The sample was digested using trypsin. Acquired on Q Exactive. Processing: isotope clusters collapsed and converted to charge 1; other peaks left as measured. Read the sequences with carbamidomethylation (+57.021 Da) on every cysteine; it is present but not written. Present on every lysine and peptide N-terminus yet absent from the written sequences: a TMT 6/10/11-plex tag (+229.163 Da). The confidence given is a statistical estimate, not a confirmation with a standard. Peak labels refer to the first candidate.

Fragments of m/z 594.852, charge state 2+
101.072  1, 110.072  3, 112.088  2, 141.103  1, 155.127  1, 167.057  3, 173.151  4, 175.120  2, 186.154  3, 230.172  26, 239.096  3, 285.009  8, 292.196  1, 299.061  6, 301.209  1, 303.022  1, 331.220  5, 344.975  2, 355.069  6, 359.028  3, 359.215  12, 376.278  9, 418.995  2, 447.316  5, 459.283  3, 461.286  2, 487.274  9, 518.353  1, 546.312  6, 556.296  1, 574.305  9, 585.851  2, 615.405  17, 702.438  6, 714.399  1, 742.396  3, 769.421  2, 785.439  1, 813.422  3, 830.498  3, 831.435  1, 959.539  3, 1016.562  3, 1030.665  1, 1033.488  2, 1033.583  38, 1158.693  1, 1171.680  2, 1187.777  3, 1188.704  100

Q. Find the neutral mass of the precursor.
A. 1187.689 Da. Working: subtract the proton mass 1.00728 from the m/z, then multiply by 2.

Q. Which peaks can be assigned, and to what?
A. y1 +K at 376.278 | y2 +A at 447.316 | y3 +A at 518.353 | y4 +P at 615.405 | y5 +S at 702.438 | y6 +Q at 830.498 | b1 +E at 359.215 | b2 +Q at 487.274 | b3 +S at 574.305 | b5 +PA at 742.396 | b3-H2O at 556.296 | a1 at 331.220 | a2 at 459.283 | a3 at 546.312 | a5 at 714.399 | precursor-H2O(2+) at 585.851 | precursor at 1188.704 | Imm-Q at 101.072 | whole tag at 230.172

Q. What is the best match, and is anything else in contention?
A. EQSPAAK
Confidence in the match: confident, 99%
Lower-ranked matches: n/a

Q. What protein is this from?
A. Fumarate hydratase class I (fumA, Q0K8Q6), residues 39 to 45.

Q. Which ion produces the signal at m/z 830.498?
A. The peak at m/z 830.498 is the ion y6, which here means the last 6 residues (QSPAAK), charge 1+.

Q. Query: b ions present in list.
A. b1, b2, b3 and b5.

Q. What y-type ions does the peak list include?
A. y1, y2, y3, y4, y5 and y6.